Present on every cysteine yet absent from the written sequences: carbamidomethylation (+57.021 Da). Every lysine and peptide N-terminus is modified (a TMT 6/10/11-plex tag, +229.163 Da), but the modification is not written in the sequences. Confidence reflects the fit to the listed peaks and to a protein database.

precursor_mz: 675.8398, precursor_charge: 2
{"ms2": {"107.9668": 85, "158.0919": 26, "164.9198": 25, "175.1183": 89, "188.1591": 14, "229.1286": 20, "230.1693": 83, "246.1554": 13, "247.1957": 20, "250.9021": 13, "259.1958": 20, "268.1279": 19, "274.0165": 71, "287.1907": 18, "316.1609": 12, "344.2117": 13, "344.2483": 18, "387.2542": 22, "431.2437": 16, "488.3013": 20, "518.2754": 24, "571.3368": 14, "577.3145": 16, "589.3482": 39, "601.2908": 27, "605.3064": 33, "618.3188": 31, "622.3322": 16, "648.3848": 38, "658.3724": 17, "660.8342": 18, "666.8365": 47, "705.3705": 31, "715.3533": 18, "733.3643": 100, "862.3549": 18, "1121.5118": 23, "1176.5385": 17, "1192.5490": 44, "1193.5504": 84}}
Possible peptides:
* GGSSSQPSTSAR, 99%
PTMs: only the fixed ones
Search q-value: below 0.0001
From protein: E3 ubiquitin-protein ligase UHRF2 (Uhrf2, Q7TMI3)
Taxon: Mus musculus
Fragment matches: 733.3643: b6, 175.1183: y1, 230.1693: tag ion, 666.8365: parent-18^2, 605.3064: b5, 705.3705: a6, 618.3188: y6, 601.2908: y6-17, 158.0919: y1-17, 518.2754: b4, 259.1958: a1, 229.1286: y2-17, 287.1907: b1, 715.3533: b6-18, 431.2437: b3, 577.3145: a5, 344.2117: b2, 246.1554: y2, 316.1609: y3-17

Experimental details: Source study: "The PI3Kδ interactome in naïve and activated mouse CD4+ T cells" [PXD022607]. Organism of origin: Mus musculus. Recorded for this sample: material: CD4+ T cell blasts; extract: streptavidin affinity purification; mixed: p110δ-AviTag vs control pull-down, unstimulated vs TCR-stimulated. The enzyme used for digestion was trypsin. Recorded with HCD fragmentation (instrument: Q Exactive Plus).